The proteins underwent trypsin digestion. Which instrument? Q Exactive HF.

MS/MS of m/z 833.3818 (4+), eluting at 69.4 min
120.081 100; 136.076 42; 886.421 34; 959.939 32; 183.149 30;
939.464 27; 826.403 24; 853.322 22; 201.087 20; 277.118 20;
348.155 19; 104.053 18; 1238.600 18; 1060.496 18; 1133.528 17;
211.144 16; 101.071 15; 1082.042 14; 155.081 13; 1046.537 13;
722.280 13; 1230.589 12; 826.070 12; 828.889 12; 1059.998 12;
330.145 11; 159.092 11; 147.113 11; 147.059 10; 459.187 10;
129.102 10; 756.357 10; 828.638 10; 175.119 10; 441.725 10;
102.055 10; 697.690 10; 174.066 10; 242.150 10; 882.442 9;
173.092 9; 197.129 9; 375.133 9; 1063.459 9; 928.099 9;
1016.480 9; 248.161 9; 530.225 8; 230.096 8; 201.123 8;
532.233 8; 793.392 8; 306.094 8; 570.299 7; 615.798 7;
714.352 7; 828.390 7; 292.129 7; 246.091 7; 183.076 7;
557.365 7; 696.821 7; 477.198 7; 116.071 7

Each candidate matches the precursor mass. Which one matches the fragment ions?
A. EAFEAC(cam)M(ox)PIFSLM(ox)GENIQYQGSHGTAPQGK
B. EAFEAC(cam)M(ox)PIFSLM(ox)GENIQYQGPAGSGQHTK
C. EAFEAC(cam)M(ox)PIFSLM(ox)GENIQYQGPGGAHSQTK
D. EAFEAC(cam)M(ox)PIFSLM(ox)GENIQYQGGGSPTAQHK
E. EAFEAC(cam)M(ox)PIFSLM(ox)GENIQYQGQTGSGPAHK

B

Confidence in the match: 0.99
Peak annotations: 101.071 (imm Q), 102.055 (a(1)), 104.053 (imm M), 116.071 (y(2)-NH3^2), 120.081 (imm F), 129.102 (y(1)-H2O), 136.076 (imm Y), 147.113 (y(1)), 155.081 (int(GP)), 173.092 (a(2)), 183.076 (b(2)-H2O), 183.149 (int(PI-CO)), 201.087 (b(2)), 201.123 (int(SL)), 211.144 (int(PI)), 242.150 (int(IQ)), 248.161 (y(2)), 277.118 (int(FE)), 292.129 (int(QY)), 330.145 (b(3)-H2O), 348.155 (b(3)), 441.725 (y(9)^2), 459.187 (b(4)-H2O), 477.198 (b(4)), 530.225 (b(5)-H2O), 570.299 (y(5)), 615.798 (y(12)^2), 714.352 (y(7)), 793.392 (y(15)^2), 826.070 (y(23)^3), 826.403 (y(23)^3 isotope), 882.442 (y(9)), 886.421 (y(17)^2), 939.464 (y(10)), 959.939 (y(18)^2), 1016.480 (y(19)^2), 1059.998 (y(20)^2), 1060.496 (y(20)^2 isotope), 1133.528 (y(21)^2), 1230.589 (y(12)), 1238.600 (y(23)^2)